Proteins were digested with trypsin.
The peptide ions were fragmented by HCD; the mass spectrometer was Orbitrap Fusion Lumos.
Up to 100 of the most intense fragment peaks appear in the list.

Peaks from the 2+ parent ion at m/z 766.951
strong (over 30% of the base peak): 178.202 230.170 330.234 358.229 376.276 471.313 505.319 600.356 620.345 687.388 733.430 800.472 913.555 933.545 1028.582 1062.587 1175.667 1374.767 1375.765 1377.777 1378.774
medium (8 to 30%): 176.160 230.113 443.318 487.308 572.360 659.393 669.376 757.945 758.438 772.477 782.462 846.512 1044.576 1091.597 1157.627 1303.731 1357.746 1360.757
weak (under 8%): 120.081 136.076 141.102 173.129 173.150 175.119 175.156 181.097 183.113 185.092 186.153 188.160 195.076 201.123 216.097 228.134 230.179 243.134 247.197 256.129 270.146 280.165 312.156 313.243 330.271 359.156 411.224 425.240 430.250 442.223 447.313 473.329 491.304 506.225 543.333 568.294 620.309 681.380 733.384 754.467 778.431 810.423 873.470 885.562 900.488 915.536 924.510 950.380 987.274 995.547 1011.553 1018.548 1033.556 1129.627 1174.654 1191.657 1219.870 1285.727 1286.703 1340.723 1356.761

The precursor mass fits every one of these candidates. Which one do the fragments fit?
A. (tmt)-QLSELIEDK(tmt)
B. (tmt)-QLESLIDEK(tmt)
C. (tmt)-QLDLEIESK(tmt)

Answer: B

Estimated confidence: 99%
Interpreted peaks:
mz,ion
173.13,int SL-CO
183.11,int SL-H2O
201.12,int SL
230.17,cleaved tag
243.13,int LE
330.23,a1
358.23,b1
376.28,y1
443.32,a2
471.31,b2
487.31,y2-H2O
505.32,y2
572.36,a3
600.36,b3
620.35,y3
659.39,a4
669.38,b4-H2O
687.39,b4
733.43,y4
757.95,prec-H2O(2+)
758.44,prec-NH3(2+)
772.48,a5
782.46,b5-H2O
800.47,b5
846.51,y5
885.56,a6
913.56,b6
915.54,y6-H2O
933.55,y6
1011.55,b7-NH3
1028.58,b7
1044.58,y7-H2O
1062.59,y7
1129.63,a8
1157.63,b8
1175.67,y8